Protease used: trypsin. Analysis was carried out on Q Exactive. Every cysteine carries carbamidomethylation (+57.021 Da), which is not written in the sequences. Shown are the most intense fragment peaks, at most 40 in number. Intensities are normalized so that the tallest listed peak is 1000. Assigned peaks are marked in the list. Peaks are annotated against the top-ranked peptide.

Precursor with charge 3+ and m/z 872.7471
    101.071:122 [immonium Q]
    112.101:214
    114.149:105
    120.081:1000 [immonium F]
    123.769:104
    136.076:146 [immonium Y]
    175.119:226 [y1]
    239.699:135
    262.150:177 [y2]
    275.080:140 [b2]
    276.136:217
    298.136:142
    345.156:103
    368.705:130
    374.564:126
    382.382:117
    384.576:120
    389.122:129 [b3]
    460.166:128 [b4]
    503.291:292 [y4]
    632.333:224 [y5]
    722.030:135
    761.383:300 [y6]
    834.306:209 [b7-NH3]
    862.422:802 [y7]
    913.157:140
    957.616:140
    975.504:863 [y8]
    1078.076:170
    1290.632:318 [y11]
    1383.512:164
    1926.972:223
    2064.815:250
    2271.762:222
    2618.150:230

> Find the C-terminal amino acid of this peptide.
Arginine, i.e. R.

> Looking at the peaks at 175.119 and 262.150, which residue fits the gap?
The gap comes to 87.031. The residue that fits is serine (S), residue mass 87.032.

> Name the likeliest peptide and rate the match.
{"NCNAEYVFQSLDSLLTEEQLSR": "confident"}

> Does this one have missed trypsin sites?
No missed sites.